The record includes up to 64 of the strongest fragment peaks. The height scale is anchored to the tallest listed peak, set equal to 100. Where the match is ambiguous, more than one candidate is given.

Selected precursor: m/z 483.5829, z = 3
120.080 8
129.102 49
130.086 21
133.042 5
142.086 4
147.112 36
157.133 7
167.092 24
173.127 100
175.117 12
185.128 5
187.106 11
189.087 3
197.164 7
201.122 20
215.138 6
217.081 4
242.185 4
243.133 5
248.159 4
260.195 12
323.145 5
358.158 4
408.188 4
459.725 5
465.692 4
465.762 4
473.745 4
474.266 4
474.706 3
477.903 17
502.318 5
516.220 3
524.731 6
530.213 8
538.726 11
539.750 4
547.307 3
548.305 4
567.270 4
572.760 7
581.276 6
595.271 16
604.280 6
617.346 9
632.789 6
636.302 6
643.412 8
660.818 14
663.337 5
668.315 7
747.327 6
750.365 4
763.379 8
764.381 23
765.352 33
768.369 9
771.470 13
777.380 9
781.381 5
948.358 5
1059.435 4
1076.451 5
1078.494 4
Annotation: 147.112 y1+ | 260.195 y2+ | 502.318 y4+ | 617.346 y5+ | 777.380 y6+ | 1078.494 y8+ | 539.750 y8++ | 604.280 y9++ | 660.818 y10++ | 242.185 b2+ | 1076.451 b8+ | 538.726 b8++ | 595.271 b9++ | 129.102 y1-H2O+ | 130.086 y1-NH3+ | 465.692 b7-NH3++ | 1059.435 b8-NH3+ | 530.213 b8-NH3++ | 477.903 parent-NH3+++ | 358.158 internal IED | 133.042 imm C(cam)
Possible identities: {"KIEDK[Carboxymethyl]C[Carbamidomethyl]DEILK": "likely"}

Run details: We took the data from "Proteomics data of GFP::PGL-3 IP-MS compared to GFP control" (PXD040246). Organism of origin: Caenorhabditis elegans. Recorded for this sample: material: embryos; treatment: heat stress (26 °C); extract: GFP-Trap immunoprecipitation. The digestion used trypsin. The spectra come from Orbitrap Exploris 480, and fragmentation was by HCD.